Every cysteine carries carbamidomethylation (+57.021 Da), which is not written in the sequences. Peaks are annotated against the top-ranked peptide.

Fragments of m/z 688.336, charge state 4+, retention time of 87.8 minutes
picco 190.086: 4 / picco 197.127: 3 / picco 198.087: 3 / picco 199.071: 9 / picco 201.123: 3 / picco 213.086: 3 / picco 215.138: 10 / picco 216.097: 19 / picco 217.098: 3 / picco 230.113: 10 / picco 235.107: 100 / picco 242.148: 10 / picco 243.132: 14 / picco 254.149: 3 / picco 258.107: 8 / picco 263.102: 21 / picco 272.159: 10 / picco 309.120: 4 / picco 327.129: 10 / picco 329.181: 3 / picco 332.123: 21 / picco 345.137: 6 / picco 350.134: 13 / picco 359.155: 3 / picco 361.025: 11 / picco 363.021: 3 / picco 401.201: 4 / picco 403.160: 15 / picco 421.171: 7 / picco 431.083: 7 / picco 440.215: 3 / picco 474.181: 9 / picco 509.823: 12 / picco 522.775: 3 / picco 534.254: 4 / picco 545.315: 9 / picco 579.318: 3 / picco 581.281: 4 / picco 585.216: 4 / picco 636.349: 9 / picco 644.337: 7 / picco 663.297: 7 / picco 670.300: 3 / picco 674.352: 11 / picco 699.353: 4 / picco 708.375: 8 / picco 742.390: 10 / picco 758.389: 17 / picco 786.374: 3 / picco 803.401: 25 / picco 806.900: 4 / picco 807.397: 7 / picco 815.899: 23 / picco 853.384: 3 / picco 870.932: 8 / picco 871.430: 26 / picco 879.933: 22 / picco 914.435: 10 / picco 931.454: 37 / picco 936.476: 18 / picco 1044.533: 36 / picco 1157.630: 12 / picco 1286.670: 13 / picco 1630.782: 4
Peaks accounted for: y4+ 545.315; y5+ 674.352; y6+ 803.401; y7+ 931.454; y8+ 1044.533; y8++ 522.775; y9+ 1157.630; y9++ 579.318; y10+ 1286.670; y12++ 758.389; y13+ 1630.782; y13++ 815.899; y14++ 879.933; y15++ 936.476; b2+ 263.102; b3+ 350.134; b4+ 421.171; b5+ 534.254; b6+ 663.297; y6-NH3+ 786.374; y7-NH3+ 914.435; y11-NH3++ 699.353; y13-H2O++ 806.900; y13-NH3++ 807.397; y14-H2O++ 870.932; y14-NH3++ 871.430; b3-H2O+ 332.123; b4-H2O+ 403.160; a2+ 235.107; internal SQ-H2O 198.087; internal LE-CO 215.138; internal SQ 216.097; internal TQ 230.113; internal QL 242.148; internal LE 243.132; internal SAL-H2O 254.149; internal QE 258.107; internal SAL 272.159; internal ESQ-H2O 327.129; internal SQL 329.181; internal ESQ 345.137; internal TQE 359.155; internal SALE 401.201; internal DTQE 474.181
Assignment: DFSALESQLQDTQELLQEENRQK selected as M+1
Conf.: good, 90%
PTMs: none; Formula: C115H185N33O45; Calculated monoisotopic mass: 2748.3202 Da; Neutral mass: 2749.315 Da (M+1 peak)

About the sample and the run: Derived from Homo sapiens. Conditions of this sample: clinical group: rheumatoid arthritis; material: CD14+ monocytes; method: LC-MS/MS Q Exactive. The protein sample was treated with trypsin for digestion. For these spectra the fragmentation method was HCD.